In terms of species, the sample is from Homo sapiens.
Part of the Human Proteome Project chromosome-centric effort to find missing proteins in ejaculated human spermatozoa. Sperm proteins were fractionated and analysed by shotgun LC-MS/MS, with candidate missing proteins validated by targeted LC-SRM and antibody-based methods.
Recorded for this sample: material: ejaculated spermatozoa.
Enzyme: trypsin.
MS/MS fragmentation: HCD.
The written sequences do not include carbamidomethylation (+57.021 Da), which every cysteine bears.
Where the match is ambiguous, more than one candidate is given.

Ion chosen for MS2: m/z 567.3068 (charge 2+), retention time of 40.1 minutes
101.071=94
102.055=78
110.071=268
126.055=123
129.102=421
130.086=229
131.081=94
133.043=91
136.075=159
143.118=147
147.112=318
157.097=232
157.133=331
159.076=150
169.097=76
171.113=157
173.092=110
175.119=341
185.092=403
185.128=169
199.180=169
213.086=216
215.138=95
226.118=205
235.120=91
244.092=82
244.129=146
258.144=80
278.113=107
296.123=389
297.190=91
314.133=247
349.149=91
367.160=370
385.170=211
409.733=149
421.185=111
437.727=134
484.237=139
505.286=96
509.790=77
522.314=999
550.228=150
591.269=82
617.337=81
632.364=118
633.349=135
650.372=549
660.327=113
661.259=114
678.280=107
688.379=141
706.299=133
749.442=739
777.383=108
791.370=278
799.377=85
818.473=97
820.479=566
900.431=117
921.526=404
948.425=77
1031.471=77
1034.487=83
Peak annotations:
101.071 → immonium Q
110.071 → immonium H
143.118 → int. AV-CO
171.113 → int. AV
173.092 → int. TA
175.119 → y1
185.092 → a2
213.086 → b2
226.118 → int. QP
235.120 → int. PH
296.123 → b3-H2O
314.133 → b3
367.160 → b4-H2O
385.170 → b4
484.237 → b5
505.286 → y4-NH3
509.790 → y9^2
522.314 → y4
633.349 → y5-NH3
650.372 → y5
749.442 → y6
820.479 → y7
921.526 → y8
Shortlist:
  DPTAVQPHLR	secure
Theoretical neutral mass: 1132.5989 Da
Mass error: +0.1 ppm
Share of listed intensity explained: 55%
Bonds covered: 7 of 9
From protein: Dynein axonemal heavy chain 1 (DNAH1, Q9P2D7)
Location: 1345-1354
Measured neutral mass: 1132.599 Da
Residues the ladder does not order: P7-L9